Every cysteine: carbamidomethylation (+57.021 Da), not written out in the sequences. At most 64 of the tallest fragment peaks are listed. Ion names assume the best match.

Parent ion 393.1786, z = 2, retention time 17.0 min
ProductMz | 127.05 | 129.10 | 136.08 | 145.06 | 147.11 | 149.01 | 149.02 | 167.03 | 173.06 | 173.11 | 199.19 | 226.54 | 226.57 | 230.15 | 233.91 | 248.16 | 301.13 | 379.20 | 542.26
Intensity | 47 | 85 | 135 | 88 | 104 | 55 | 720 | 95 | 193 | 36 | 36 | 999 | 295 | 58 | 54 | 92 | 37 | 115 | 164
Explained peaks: 129.10: y1-18 | 136.08: immonium Y | 145.06: a2 | 147.11: y1 | 173.06: b2 | 230.15: y2-18 | 248.16: y2 | 379.20: y3 | 542.26: y4
Putative peptide: DGAYMTK [99%]
Mods: none | Elemental formula: C33H52N8O12S | Intensity explained: 30% | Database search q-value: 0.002 | From protein: Keratin, type II cytoskeletal 1 (KRT1, P04264) | Residues: 292-298 | Specificity: one end was not made by the enzyme | Residues the ladder does not order: D1-G2

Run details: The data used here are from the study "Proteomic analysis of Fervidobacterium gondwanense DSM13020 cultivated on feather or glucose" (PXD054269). Sample from Fervidobacterium gondwanense DSM 13020. Recorded for this sample: strain: DSM 13020; genome: CP126501. Peptides were generated by digestion with trypsin. Instrument used: Orbitrap Exploris 480.